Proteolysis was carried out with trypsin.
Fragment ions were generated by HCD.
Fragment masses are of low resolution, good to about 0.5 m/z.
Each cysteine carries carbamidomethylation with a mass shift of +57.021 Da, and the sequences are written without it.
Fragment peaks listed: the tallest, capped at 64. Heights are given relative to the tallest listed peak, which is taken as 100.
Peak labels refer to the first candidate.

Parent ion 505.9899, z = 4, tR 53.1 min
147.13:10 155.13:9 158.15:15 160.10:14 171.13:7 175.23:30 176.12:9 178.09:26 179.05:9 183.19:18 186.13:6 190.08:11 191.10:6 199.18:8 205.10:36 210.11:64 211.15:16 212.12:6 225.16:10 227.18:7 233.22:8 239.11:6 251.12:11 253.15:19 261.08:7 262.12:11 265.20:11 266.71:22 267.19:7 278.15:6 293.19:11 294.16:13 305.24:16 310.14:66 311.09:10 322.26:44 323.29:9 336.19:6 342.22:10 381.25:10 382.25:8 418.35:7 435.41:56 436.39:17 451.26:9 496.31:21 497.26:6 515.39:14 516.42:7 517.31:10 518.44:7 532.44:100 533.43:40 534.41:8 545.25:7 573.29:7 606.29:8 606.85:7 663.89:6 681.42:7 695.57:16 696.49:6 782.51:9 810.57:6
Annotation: 175.23 is y1 | 322.26 is y2 | 435.41 is y3 | 532.44 is y4 | 695.57 is y5 | 810.57 is y6 | 293.19 is b2 | 545.25 is b4 | 310.14 is b8+++ | 606.29 is b11++ | 663.89 is b12++ | 158.15 is y1-NH3 | 305.24 is y2-NH3 | 418.35 is y3-NH3 | 515.39 is y4-NH3 | 265.20 is a2 | 517.31 is a4 | 436.39 is y3 isotope | 533.43 is y4 isotope | 696.49 is y5 isotope
What it could be:
- YEDHTGKPGPEDYPLFR [secure]
Modified residues: none
Calculated monoisotopic mass: 2019.9327 Da
Matched intensity: 48%
Bond coverage: 9 of 16
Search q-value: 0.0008